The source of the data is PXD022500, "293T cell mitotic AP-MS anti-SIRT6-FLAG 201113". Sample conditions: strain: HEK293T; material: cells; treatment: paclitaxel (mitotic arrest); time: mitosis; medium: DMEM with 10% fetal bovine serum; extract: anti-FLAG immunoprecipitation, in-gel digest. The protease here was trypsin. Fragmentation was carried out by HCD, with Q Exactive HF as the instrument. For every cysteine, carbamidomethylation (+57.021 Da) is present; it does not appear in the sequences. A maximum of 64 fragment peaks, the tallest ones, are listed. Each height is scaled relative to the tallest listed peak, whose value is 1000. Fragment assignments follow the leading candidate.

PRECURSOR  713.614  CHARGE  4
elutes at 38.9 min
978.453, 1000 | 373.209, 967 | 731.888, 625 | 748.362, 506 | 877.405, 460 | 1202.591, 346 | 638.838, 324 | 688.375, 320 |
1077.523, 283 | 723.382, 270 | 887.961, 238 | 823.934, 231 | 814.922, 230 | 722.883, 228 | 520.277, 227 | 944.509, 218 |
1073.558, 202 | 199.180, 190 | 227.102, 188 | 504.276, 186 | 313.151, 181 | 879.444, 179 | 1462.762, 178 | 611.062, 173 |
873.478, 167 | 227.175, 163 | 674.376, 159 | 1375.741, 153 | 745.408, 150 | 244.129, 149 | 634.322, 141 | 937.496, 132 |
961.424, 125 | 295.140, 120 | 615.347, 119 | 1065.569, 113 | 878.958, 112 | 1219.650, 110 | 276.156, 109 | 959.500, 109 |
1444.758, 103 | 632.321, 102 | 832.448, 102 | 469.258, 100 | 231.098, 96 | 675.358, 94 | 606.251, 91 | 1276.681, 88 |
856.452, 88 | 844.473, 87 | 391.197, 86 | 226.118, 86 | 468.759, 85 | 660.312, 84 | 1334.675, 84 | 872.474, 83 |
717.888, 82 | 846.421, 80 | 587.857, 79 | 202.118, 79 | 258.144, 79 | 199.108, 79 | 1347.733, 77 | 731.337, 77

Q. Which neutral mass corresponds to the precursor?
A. M = (m/z − 1.00728) × 4 = 2850.427 Da.

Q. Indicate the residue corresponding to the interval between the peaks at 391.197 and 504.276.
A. It works out to 113.079, which fits leucine or isoleucine (L/I) (residue mass 113.084).

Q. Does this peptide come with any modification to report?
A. No modification to report.

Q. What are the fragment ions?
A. [(276.156, "y2"), (373.209, "y3"), (520.277, "y4"), (634.322, "y5"), (748.362, "y6"), (877.405, "y7"), (978.453, "y8"), (1077.523, "y9"), (244.129, "b2"), (391.197, "b3"), (504.276, "b4"), (1065.569, "b8"), (1276.681, "b10"), (638.838, "b10++"), (1375.741, "b11"), (688.375, "b11++"), (1462.762, "b12"), (731.888, "b12++"), (823.934, "b14++"), (887.961, "b15++"), (937.496, "b16++"), (258.144, "y2-H2O"), (731.337, "y6-NH3"), (961.424, "y8-NH3"), (226.118, "b2-H2O"), (227.102, "b2-NH3"), (1444.758, "b12-H2O"), (722.883, "b12-H2O++"), (723.382, "b12-NH3++"), (814.922, "b14-H2O++"), (878.958, "b15-H2O++"), (879.444, "b15-NH3++"), (199.180, "II-CO internal"), (227.175, "II internal"), (231.098, "TE internal"), (295.140, "PSQ-H2O internal"), (313.151, "PSQ internal")]

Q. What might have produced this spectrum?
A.
1) KDFIIYREPNVSPSQVTENNFPEK: 99%

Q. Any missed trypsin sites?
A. Total missed: 2 (after K1 and R7).

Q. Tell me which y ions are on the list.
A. y2, y3, y4, y5, y6, y7, y8 and y9.